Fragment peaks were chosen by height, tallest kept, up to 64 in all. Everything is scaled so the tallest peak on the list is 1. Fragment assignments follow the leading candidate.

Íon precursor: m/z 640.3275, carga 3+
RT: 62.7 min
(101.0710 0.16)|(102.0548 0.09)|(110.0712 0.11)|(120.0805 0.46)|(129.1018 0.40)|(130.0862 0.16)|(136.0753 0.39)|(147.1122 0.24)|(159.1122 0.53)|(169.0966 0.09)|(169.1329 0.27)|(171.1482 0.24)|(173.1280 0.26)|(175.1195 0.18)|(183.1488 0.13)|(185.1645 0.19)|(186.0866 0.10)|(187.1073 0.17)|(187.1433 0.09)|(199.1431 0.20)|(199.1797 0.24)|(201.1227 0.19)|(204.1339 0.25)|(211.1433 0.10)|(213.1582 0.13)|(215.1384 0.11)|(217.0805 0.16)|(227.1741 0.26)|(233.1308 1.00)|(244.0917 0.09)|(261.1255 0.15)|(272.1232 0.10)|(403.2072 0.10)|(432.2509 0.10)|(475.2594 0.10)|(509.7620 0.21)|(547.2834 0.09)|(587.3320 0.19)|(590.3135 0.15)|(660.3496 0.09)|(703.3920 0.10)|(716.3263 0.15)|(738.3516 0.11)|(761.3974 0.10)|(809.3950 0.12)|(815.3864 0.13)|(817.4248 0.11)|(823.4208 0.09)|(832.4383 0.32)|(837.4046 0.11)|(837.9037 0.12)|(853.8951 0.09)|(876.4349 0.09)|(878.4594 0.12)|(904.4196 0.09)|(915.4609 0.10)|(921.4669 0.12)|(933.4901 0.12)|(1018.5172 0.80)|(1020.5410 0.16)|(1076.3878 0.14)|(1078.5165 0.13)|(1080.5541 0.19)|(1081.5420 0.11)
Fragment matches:
- 101.0710: immonium Q
- 102.0548: immonium E
- 120.0805: immonium F
- 129.1018: y1-H2O
- 130.0862: y1-NH3
- 147.1122: y1
- 185.1645: a2
- 213.1582: b2
- 590.3135: y6
- 703.3920: y7
- 832.4383: y8
First choice: IVESPASGQAFELAASDVK
Confidence: 90%
Chemical formula: C84H135N21O30
Theoretical neutral mass: 1917.9684 Da
Mass error: -4.0 ppm
Bond coverage: 5 of 18
Species: Vibrio cholerae
Order taken from the database: I1-V2, E3-F11, A14-V18

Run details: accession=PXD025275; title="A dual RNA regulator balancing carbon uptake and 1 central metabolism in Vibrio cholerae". The sample under study is from Vibrio cholerae O1 biovar El Tor str. N16961. Co-immunoprecipitation proteomics to identify proteins binding the small protein VcdP in Vibrio cholerae. Wild-type cells carrying an empty vector control or a SPA-tagged VcdP over-expression plasmid were pulled down with anti-FLAG antibody, in three replicates each. Recorded for this sample: material: cell lysate immunoprecipitate; genotype: wild type with SPA-tagged vcdP over-expression plasmid; treatment: anti-FLAG pull-down; medium: LB; time: mid-log phase. Digestion was done with trypsin. These are HCD spectra acquired on Q Exactive Plus.